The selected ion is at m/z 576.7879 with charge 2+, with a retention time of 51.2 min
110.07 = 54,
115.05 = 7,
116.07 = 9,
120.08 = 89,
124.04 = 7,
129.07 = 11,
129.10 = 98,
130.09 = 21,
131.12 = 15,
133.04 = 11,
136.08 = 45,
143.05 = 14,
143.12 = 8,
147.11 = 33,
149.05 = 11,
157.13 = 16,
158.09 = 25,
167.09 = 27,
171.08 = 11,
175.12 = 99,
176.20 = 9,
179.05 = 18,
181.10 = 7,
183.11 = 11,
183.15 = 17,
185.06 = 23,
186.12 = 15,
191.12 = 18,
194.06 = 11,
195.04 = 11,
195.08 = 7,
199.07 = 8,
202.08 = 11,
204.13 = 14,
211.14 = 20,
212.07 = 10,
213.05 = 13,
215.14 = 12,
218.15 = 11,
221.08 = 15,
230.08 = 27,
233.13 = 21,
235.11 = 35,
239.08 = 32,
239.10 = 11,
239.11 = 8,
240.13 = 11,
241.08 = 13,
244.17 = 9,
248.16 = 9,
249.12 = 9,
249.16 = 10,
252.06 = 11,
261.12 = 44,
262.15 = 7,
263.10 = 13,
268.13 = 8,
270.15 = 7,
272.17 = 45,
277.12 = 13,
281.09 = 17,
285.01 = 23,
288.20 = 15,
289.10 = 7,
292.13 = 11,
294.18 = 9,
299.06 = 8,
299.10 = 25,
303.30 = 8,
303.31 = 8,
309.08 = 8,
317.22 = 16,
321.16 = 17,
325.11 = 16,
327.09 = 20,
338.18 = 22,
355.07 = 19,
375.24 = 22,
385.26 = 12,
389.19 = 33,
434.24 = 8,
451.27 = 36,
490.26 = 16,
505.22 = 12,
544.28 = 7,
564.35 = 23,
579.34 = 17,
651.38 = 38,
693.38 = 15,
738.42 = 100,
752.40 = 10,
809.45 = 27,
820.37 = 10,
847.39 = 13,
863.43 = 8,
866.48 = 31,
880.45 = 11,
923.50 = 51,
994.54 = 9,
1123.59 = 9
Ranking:
1. DNGGASSILYR (prob. 99%)
Monoisotopic mass: 1151.5571 Da | Mass error: +3.6 ppm | Matched intensity: 30% | Cleavages seen: 9 of 10 | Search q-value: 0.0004 | From protein: Beta-2-syntrophin (Sntb2, Q61235) | Protein's organism: Mus musculus | Stretches of unproven order: D1-N2
Fragment assignments:
immonium Y 136.08
y1-NH3 158.09
y1 175.12
a2 202.08
b2-H2O 212.07
b2-NH3 213.05
b2 230.08
y2-NH3 321.16
b4-NH3 327.09
y2 338.18
y3-NH3 434.24
y3 451.27
y4 564.35
y5 651.38
y6 738.42
y7 809.45
y8 866.48
y9 923.50

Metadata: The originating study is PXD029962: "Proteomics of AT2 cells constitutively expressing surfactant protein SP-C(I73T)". Source species: Mus musculus. Conditions of this sample: strain: C57BL/6J; material: isolated lung alveolar type 2 cells; genotype: wild type (WT/CreERT). Protein digestion was performed with trypsin. Note that the data were acquired on Q Exactive HF with HCD fragmentation.